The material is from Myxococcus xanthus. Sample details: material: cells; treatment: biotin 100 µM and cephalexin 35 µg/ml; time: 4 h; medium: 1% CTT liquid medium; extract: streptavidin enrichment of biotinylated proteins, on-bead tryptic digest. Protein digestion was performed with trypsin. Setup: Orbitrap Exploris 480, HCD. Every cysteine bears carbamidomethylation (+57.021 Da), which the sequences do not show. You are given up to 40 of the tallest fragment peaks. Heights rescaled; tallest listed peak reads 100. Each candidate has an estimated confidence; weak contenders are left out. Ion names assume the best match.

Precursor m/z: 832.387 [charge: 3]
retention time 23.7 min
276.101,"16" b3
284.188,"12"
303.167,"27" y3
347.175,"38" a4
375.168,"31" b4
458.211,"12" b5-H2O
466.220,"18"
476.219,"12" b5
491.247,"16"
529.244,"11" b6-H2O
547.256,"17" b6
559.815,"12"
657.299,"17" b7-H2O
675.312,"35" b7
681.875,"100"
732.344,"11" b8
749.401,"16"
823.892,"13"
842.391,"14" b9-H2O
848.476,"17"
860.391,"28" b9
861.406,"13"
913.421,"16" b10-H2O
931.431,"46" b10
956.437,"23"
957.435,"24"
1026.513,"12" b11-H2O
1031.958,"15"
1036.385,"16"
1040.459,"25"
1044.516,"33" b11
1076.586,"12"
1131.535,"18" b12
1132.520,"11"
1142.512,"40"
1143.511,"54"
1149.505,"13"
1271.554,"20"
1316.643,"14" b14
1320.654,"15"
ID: MSGVTAQGQALSGQSFEDNNGLVAN
Estimated confidence: confident, 98%
Mods: none | Molecular formula: C102H163N31O40S | Matched intensity: 46% | Backbone bonds with an ion: 12 of 24 | Observed mass: 2494.139 Da